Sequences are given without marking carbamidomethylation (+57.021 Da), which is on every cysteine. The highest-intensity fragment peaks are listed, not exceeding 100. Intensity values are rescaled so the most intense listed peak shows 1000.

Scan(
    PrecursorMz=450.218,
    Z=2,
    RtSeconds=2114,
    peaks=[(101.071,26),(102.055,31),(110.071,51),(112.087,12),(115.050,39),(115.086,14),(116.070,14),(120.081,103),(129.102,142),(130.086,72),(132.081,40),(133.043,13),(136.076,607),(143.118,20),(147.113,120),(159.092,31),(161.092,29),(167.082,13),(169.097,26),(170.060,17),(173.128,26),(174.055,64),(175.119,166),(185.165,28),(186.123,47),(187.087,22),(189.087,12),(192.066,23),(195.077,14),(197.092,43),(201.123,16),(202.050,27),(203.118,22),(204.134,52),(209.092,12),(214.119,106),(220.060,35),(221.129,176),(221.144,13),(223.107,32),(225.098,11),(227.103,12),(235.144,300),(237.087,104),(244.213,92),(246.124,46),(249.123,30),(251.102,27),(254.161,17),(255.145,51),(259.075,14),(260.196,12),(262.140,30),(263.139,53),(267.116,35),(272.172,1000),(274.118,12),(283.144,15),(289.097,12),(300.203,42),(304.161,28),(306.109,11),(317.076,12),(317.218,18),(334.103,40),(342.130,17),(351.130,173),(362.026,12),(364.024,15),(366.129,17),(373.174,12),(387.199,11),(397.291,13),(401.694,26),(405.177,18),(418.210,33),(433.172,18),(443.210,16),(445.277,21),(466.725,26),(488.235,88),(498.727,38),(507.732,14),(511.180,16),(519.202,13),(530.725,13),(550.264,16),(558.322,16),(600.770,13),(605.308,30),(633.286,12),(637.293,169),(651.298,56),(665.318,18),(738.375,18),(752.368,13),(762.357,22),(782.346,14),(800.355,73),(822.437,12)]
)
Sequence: VYSYDPR (prob. 99%)
Modified residues: none; Chemical formula: C41H58N10O13; Bonds covered: 6 of 6; Taxon: Entamoeba histolytica
Identified fragments: {"272.172": "y2", "136.076": "imm Y", "235.144": "a2", "637.293": "y5", "175.119": "y1", "800.355": "y6", "263.139": "b2", "255.145": "y2-17", "223.107": "int YS-28", "251.102": "int YS", "254.161": "y2-18", "366.129": "int SYD", "550.264": "y4", "782.346": "y6-18", "112.087": "imm R-17", "387.199": "y3"}

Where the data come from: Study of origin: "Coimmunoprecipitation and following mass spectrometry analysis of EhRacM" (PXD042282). Sample organism: Entamoeba histolytica HM-1:IMSS. Recorded for this sample: strain: HM-1:IMSS; material: trophozoites; genotype: HA-EhRacM overexpression; treatment: DSP crosslinking; medium: BIS medium; extract: anti-HA co-immunoprecipitation eluate. Proteins were digested with trypsin. Spectrometer: Orbitrap Fusion Lumos.